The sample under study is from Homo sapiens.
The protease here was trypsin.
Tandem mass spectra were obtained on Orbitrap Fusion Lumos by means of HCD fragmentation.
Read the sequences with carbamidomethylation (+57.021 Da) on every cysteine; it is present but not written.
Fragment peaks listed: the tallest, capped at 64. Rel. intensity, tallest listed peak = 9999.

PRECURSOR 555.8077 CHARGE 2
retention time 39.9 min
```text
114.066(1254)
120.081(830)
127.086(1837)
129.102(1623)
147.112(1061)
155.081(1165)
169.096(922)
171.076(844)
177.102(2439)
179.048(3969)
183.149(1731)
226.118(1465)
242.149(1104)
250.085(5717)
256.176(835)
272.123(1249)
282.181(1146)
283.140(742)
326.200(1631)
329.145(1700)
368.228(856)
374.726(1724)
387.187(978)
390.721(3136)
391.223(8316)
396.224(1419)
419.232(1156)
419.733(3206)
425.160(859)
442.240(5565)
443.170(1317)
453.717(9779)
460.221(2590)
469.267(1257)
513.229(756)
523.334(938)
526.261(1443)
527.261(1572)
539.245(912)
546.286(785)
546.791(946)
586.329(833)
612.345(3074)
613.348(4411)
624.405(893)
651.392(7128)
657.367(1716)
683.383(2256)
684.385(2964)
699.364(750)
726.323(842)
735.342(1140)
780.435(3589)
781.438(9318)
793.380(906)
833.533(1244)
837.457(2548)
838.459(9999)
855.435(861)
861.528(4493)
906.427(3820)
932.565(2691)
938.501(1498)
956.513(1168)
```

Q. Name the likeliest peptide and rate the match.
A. VRPAVQPIAC
Confidence: 99%

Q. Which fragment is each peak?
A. 179.048 [y1], 250.085 [y2], 460.221 [y4], 855.435 [y8], 256.176 [b2], 523.334 [b5], 651.392 [b6], 326.200 [b6++], 374.726 [b7++], 861.528 [b8], 932.565 [b9], 833.533 [a8], 282.181 [int PIA], 396.224 [int PAVQ]

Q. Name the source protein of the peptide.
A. ADAMTS-like protein 1 (ADAMTSL1, Q8N6G6), residues 1531 to 1540.

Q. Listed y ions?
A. y1, y2, y4 and y8.

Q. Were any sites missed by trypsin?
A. Missed cleavages: none.

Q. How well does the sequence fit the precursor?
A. Against the calculated m/z of 555.8081, the error is -0.6 ppm.